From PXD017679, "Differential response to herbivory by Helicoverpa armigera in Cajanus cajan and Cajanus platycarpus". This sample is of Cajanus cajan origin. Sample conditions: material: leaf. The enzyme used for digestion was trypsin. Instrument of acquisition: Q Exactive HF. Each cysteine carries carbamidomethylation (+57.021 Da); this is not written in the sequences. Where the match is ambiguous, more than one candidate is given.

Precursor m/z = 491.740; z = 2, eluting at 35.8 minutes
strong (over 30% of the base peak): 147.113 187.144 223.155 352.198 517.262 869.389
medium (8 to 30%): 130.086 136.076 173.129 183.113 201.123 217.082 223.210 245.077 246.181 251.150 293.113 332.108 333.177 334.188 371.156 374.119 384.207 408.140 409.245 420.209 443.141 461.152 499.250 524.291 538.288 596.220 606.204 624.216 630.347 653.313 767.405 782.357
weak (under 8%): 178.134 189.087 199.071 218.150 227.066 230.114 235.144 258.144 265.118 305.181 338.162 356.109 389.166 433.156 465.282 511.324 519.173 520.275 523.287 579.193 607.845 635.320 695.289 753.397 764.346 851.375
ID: ISEDEYVK
P(correct): 99%
Modified residues: none; Elemental formula: C43H67N9O17; Matched intensity: 38%; Cleavages seen: 7 of 7; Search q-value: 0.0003; Protein match: 5-methyltetrahydropteroyltriglutamate--homocysteine S-methyltransferase (KK1_005306, A0A151U067); Organism: Cajanus cajan; Residues whose order the peaks leave open: none
Explained peaks:
y1-NH3: 130.086
imm(Y): 136.076
y1: 147.113
a2: 173.129
b2-H2O: 183.113
b2: 201.123
y2: 246.181
internal SED: 332.108
internal EDE-H2O: 356.109
internal EDE: 374.119
internal DEY: 408.140
y3: 409.245
internal SEDE: 461.152
y4-H2O: 520.275
y4: 538.288
y5: 653.313
y6-H2O: 764.346
y6: 782.357
y7-H2O: 851.375
y7: 869.389